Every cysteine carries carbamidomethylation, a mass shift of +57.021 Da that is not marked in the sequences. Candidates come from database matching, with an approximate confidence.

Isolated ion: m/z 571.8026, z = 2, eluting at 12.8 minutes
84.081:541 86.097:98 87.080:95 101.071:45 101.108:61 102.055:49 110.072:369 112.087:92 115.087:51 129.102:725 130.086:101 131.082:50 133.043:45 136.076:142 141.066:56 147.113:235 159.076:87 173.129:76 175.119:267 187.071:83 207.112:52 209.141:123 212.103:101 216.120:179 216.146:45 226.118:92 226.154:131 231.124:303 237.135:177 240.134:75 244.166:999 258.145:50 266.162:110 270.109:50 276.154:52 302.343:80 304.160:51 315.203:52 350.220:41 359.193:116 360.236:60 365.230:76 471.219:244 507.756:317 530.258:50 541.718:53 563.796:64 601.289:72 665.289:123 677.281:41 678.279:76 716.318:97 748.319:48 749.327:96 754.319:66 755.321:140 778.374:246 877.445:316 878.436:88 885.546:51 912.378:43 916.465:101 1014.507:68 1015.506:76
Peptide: KHVISGMNEK - confident, 99%
Modified residues: none | Theoretical neutral mass: 1141.5914 Da | Mass error: -0.6 ppm | Intensity explained: 42% | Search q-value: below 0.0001 | From protein: Gamma giardin (QR46_3560, A0A132NQX6) | Location: 231-240 | Species: Giardia duodenalis | Precursor neutral mass: 1141.591 Da | Order not fixed by the main ion series: S5-N8
Marked peaks: imm. K-NH3 (84.081) | imm. L/I (86.097) | a1 (101.108) | imm. E (102.055) | imm. H (110.072) | y1-H2O (129.102) | y1-NH3 (130.086) | y1 (147.113) | y2-H2O (258.145) | b2 (266.162) | y2 (276.154) | HVI internal (350.220) | b3 (365.230) | y9++ (507.756) | y6 (665.289) | y7 (778.374) | y8 (877.445) | y9 (1014.507) | y9 isotope (1015.506)

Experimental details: Source species: Giardia duodenalis assemblage B. Experimental condition: strain: WBC6; material: trophozoites; genotype: wild type (untransfected); medium: modified TYI-S-33. The enzyme used for digestion was trypsin. The spectra come from Q Exactive HF, and fragmentation was by HCD.